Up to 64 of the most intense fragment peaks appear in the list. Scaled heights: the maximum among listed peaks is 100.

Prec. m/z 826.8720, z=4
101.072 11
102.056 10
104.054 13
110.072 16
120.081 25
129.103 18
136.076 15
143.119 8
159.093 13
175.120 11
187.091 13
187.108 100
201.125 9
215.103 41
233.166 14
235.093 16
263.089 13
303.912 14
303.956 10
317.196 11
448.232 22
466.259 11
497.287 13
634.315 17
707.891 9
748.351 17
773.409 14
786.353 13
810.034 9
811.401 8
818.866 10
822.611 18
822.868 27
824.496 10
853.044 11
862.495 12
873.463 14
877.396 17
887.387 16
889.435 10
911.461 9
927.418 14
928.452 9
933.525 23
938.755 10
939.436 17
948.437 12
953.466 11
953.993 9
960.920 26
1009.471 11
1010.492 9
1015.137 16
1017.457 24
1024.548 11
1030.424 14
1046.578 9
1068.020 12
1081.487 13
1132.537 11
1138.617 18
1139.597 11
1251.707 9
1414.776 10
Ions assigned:
- 175.120: y1
- 317.196: y3
- 448.232: y4
- 634.315: y5
- 748.351: y6
- 877.396: y7
- 948.437: y8
- 818.866: y13^2
- 887.387: y14^2
- 960.920: y15^2
- 1017.457: y16^2
- 1081.487: y17^2
- 938.755: y22^3
- 263.089: b2
- 1030.424: b8
- 786.353: b18^3
- 810.034: b19^3
- 853.044: b20^3
- 235.093: a2
- 822.611: precursor-NH3^4
- 101.072: Q immonium
- 102.056: E immonium
- 104.054: M immonium
- 110.072: H immonium
- 120.081: F immonium
- 159.093: W immonium
- 822.868: precursor-NH3^4 M+1
Peptide call: MMLDHC[Carbamidomethyl]LELQLFHRDC[Carbamidomethyl]EQAENWMAAR (confidence 99%)
Molecular formula: C139H214N42O42S5
Error: +2.6 ppm
Backbone bonds with an ion: 15 of 25
Taxon: Mus musculus
Observed mass: 3303.459 Da

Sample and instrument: Organism of origin: Mus musculus. Conditions of this sample: genotype: wild type; health: healthy. Cleavage enzyme: trypsin. Fragment spectra were generated by HCD and measured on Q Exactive HF-X.